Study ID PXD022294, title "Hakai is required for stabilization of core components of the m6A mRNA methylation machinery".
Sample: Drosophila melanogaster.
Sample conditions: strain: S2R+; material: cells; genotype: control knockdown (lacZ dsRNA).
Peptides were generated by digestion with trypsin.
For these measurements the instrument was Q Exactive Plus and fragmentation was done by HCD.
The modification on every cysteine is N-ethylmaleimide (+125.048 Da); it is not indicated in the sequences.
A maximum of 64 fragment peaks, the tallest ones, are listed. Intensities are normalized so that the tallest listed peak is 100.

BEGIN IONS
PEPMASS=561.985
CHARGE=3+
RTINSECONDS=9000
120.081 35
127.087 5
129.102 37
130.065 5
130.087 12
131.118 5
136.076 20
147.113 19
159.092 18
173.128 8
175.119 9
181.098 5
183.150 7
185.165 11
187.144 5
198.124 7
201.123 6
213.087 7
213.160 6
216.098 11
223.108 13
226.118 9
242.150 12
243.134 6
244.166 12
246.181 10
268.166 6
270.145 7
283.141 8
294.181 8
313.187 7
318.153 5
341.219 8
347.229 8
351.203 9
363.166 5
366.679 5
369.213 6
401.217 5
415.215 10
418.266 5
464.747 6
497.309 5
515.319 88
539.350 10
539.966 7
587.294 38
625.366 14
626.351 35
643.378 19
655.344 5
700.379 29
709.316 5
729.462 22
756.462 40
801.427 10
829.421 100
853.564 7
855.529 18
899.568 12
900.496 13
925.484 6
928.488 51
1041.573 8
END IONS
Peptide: ARFPDLEVIQPATVK
P(correct): 99%
Alternative assignments: -
Modifications: none
Elemental formula: C77H126N20O22
Explained intensity: 74%
Backbone bonds with an ion: 10 of 14
Protein: Kismet, isoform C (kis, B7Z002)
Protein positions: 3935-3949
Species: Drosophila melanogaster
Neutral mass: 1682.933 Da
Residues the ladder does not order: A1-D5
Ion assignments: 147.113 [y1], 246.181 [y2], 347.229 [y3], 418.266 [y4], 515.319 [y5], 643.378 [y6], 756.462 [y7], 855.529 [y8], 587.294 [b5], 700.379 [b6], 829.421 [b7], 415.215 [b7^2], 928.488 [b8], 464.747 [b8^2], 1041.573 [b9], 129.102 [y1-18], 130.087 [y1-17], 201.123 [y4-17^2], 497.309 [y5-18], 625.366 [y6-18], 626.351 [y6-17], 313.187 [y6-18^2], 801.427 [a7], 900.496 [a8], 185.165 [int. VI-28], 198.124 [int. QP-28], 213.087 [int. PD], 213.160 [int. VI], 226.118 [int. QP], 242.150 [int. IQ], 243.134 [int. LE], 270.145 [int. PAT], 341.219 [int. VIQ], 369.213 [int. PATV], 120.081 [imm(F)]